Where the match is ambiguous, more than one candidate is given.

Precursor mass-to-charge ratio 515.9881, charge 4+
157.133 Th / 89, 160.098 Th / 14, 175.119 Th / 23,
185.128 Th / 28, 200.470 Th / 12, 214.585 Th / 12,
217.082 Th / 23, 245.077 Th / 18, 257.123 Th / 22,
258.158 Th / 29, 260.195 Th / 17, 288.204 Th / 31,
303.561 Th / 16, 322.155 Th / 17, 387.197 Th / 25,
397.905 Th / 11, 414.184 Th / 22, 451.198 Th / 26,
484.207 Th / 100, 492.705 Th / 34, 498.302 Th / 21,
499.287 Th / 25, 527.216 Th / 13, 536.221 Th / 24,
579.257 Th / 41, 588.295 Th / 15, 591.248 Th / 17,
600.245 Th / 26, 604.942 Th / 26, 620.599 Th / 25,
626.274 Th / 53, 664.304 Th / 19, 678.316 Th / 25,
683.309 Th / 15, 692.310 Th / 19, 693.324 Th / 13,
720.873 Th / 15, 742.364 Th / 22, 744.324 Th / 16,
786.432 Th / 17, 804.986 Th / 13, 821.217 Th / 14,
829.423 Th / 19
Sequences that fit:
* ALDEETRSHESQVQEM(ox)R: probable, 90%
Modified residues: oxidation on M16
Precursor error: +0.2 ppm
Share of listed intensity explained: 34%
Bonds covered: 6 of 16
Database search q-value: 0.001
Protein: Myosin-11 (MYH11, A0A3Q1LWN6)
Organism: Bos taurus
Measured neutral mass: 2059.923 Da
Residues whose order the peaks leave open: A1-L2, D3-Q12
Interpreted peaks:
175.119 y1
322.155 y2
451.198 y3
579.257 y4
626.274 y15 3+
185.128 b2
692.310 b12 2+
258.158 y2-CH4SO
387.197 y3-CH4SO
683.309 b12-H2O 2+
157.133 a2

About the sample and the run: Organism(s): Bos taurus. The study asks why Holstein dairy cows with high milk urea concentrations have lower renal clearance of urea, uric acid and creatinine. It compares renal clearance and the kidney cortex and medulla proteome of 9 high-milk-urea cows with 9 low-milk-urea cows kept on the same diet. Sample details: strain: German Holstein; material: kidney cortex and medulla; medium: total mixed ration, 15% crude protein. Proteolysis: trypsin. Which instrument? Q Exactive HF.